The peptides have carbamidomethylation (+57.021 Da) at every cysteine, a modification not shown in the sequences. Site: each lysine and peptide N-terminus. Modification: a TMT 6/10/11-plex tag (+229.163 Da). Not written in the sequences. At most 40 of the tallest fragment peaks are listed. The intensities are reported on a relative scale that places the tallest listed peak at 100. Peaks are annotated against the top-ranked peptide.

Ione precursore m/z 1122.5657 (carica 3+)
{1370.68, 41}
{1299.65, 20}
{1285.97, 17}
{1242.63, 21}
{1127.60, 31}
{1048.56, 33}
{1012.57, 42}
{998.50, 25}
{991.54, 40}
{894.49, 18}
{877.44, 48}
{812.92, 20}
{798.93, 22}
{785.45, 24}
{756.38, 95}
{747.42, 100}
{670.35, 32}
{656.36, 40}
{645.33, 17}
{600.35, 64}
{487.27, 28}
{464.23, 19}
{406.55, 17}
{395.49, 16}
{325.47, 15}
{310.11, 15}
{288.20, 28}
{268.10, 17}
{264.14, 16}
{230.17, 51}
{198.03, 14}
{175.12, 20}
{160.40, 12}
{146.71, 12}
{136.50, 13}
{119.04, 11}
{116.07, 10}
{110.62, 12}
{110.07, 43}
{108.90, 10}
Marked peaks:
* 175.12 = y1 +R
* 288.20 = y2 +L
* 785.45 = y7
* 1012.57 = y9 +QV
* 1127.60 = y10 +D
* 1242.63 = y11 +D
* 1299.65 = y12 +G
* 1370.68 = y13 +A
* 487.27 = b2 +QE
* 600.35 = b3 +L
* 747.42 = b4 +F
* 991.54 = b6 +PF
* 1048.56 = b7 +G
* 670.35 = b10(2+) +PGH
* 756.38 = b12(2+) +GD
* 812.92 = b13(2+) +L
* 877.44 = b14(2+) +E
* 998.50 = b16(2+) +LE
* 310.11 = internal-HGD
* 110.07 = imm H
* 230.17 = tag ion
Putative peptide: QELFPFGPGHGDLELEAGDDQVSPALELR (high, 99%)
Mods: only the fixed ones
Theoretical neutral mass: 3364.6778 Da
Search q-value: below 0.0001
Species: Felis catus

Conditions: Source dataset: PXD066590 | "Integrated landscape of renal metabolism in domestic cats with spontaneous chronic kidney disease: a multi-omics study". Organism of origin: Felis catus. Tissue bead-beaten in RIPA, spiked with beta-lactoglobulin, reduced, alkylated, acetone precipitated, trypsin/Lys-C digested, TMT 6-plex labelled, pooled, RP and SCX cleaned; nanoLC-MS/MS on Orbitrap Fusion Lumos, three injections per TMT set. The sample: material: kidney cortex. The digest was prepared with trypsin. The instrument in this experiment was Orbitrap Fusion Lumos.